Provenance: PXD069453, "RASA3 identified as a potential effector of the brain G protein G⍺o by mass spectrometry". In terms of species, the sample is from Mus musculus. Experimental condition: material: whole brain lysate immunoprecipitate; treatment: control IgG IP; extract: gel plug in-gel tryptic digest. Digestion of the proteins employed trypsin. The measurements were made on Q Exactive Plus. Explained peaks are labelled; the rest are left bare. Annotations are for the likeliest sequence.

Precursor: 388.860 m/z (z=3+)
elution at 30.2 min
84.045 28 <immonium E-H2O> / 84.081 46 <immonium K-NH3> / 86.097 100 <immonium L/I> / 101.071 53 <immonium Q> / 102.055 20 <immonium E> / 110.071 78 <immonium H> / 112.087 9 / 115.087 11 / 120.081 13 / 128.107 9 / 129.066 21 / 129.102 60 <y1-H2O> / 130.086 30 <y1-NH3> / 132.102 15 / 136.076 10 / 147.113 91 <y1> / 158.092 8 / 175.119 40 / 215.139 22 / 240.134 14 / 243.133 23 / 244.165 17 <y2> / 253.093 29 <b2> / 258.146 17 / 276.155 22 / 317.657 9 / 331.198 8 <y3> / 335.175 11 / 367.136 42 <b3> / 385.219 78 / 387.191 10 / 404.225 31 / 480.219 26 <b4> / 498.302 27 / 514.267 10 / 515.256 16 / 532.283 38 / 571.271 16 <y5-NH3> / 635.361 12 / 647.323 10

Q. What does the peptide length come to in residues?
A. 10 residues in total.

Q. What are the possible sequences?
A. DHNIPQESPK
Est. probability: 99%

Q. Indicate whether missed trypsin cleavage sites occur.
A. No missed cleavages.